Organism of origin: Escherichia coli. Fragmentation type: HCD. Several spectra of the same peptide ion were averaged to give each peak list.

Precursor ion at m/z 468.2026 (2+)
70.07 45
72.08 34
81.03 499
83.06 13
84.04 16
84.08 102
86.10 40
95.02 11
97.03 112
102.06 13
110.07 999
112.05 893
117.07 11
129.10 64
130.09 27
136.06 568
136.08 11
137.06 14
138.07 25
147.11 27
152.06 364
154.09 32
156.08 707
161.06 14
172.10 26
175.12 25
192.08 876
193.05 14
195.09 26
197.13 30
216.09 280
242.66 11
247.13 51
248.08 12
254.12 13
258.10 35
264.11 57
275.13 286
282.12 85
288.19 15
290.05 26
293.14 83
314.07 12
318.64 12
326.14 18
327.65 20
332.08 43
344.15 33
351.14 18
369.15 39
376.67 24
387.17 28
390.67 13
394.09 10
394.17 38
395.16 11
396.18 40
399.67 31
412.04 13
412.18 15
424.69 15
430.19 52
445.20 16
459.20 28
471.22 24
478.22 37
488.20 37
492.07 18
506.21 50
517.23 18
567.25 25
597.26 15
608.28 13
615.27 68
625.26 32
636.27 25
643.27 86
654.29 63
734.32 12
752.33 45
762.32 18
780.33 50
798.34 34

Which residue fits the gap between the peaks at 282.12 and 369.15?
The residue matching the gap of 87.03 is serine (S), residue mass 87.03.

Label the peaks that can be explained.
156.08 (y1 +H), 293.14 (y2 +H), 430.19 (y3 +H), 567.25 (y4 +H), 654.29 (y5 +S), 327.65 (y5++), 396.18 (y6++ +H), 424.69 (y7++ +G), 282.12 (b3 +SGH), 369.15 (b4 +S), 506.21 (b5 +H), 643.27 (b6 +H), 780.33 (b7 +H), 390.67 (b7++), 138.07 (y1-H2O), 275.13 (y2-H2O), 412.18 (y3-H2O), 636.27 (y5-H2O), 318.64 (y5-H2O++), 387.17 (y6-H2O++), 264.11 (b3-H2O), 351.14 (b4-H2O), 488.20 (b5-H2O), 625.26 (b6-H2O), 762.32 (b7-H2O), 117.07 (a2), 254.12 (a3), 478.22 (a5), 615.27 (a6), 752.33 (a7), 459.20 (p-H2O++), 110.07 (Imm-H)

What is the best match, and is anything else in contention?
#1 SGHSHHHH	99%

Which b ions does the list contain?
b3, b4, b5, b6 and b7.

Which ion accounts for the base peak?
For m/z 110.07, the assignment is Imm-H: the immonium ion of histidine.